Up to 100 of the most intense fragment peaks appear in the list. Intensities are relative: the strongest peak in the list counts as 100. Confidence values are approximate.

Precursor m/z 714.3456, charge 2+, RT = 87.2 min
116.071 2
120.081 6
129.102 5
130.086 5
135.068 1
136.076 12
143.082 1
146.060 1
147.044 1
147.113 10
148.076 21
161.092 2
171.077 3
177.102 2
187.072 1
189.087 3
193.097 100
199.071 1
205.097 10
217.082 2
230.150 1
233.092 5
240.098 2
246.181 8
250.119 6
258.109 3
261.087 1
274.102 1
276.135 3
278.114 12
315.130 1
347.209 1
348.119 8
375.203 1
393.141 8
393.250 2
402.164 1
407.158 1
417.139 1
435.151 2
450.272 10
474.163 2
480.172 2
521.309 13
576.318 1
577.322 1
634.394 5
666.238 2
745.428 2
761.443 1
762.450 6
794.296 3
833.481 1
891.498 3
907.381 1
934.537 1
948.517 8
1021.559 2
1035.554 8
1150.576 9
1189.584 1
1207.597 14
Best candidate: [Carbamidomethyl]-YGDSGEQIAGFVK
Probability correct: 80%
Close rivals: something else, probability 20%
Observed mass: 1426.677 Da
Identified fragments: 120.081 (immonium F), 129.102 (y1-H2O), 130.086 (y1-NH3), 136.076 (immonium Y), 147.113 (y1), 177.102 (internal GF-CO), 187.072 (internal GE), 193.097 (a1), 205.097 (internal GF), 240.098 (internal EQ-H2O), 246.181 (y2), 250.119 (a2), 258.109 (internal EQ), 274.102 (internal SGE), 276.135 (internal AGF), 278.114 (b2), 315.130 (internal GEQ), 375.203 (internal AGFV), 393.141 (b3), 393.250 (y3), 402.164 (internal SGEQ), 450.272 (y4), 480.172 (b4), 521.309 (y5), 634.394 (y6), 666.238 (b6), 745.428 (y7-NH3), 762.450 (y7), 794.296 (b7), 891.498 (y8), 907.381 (b8), 948.517 (y9), 1035.554 (y10), 1150.576 (y11), 1189.584 (y12-H2O), 1207.597 (y12)

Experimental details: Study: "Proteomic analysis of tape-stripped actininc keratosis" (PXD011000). This one is from Homo sapiens. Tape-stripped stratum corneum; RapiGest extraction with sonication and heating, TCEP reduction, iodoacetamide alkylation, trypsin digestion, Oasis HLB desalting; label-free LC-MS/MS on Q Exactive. Conditions of this sample: material: skin stratum corneum (tape strip); clinical group: actinic keratosis lesion. Protease for the digest: trypsin. Note that the data were acquired on Q Exactive with HCD fragmentation.